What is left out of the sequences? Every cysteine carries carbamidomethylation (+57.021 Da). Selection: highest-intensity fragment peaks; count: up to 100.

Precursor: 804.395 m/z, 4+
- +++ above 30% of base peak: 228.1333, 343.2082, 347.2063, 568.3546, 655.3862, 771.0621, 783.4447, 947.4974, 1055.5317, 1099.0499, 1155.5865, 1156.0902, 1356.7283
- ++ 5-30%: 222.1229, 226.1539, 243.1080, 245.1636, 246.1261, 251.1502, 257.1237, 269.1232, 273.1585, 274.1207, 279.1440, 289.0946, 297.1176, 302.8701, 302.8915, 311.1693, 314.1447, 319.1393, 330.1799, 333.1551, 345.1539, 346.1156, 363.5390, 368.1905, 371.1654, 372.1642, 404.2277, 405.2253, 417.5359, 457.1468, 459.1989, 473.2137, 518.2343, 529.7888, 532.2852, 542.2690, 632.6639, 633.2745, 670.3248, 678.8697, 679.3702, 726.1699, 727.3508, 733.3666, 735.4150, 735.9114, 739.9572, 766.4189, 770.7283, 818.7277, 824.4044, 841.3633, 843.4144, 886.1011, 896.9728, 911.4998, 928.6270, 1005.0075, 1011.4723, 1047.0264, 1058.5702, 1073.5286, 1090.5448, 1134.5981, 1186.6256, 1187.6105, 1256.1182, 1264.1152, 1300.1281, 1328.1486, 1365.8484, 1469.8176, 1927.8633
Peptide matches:
1. GIGFGQGAGCLSTDTGEHLGLQFQQSPKPAR | 0.99
Modified residues: only the fixed ones
Intensity explained: 68%
From protein: Cysteine and glycine-rich protein 3 (Csrp3, P50462)
Location: 70-100
Precursor neutral mass: 3213.551 Da
Assignments:
| m/z | ion |
|---|---|
| 226.1539 | internal PK |
| 228.1333 | b3 |
| 243.1080 | internal GQG |
| 246.1261 | internal CL-CO |
| 251.1502 | internal HL |
| 257.1237 | internal QQ |
| 274.1207 | internal CL |
| 289.0946 | internal AGC |
| 314.1447 | internal GQGA |
| 333.1551 | internal FGQ |
| 343.2082 | y3 |
| 346.1156 | internal GAGC |
| 529.7888 | y9++ |
| 542.2690 | b6-H2O |
| 568.3546 | y5 |
| 655.3862 | y6 |
| 670.3248 | b8-H2O |
| 678.8697 | y12++ |
| 679.3702 | y12++ M+1 |
| 727.3508 | b9-H2O |
| 735.4150 | y13++ |
| 735.9114 | y13++ M+1 |
| 766.4189 | y7-NH3 |
| 770.7283 | y21+++ |
| 771.0621 | y21+++ M+1 |
| 783.4447 | y7 |
| 896.9728 | y16++ |
| 911.4998 | y8 |
| 947.4974 | y17++ |
| 1005.0075 | y18++ |
| 1047.0264 | y19-NH3++ |
| 1055.5317 | y19++ |
| 1058.5702 | y9 |
| 1090.5448 | y20-NH3++ |
| 1099.0499 | y20++ |
| 1155.5865 | y21++ |
| 1156.0902 | y21++ M+1 |
| 1186.6256 | y10 |
| 1264.1152 | y23++ |
| 1328.1486 | y25++ |
| 1356.7283 | y12 |
| 1469.8176 | y13 |

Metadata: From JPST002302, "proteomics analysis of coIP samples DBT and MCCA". Sampled organism(s): Mus musculus. Recorded for this sample: treatment: anti-DBT antibody pull-down. The digest was prepared with trypsin. Instrument used: Q Exactive. Fragmentation used: HCD.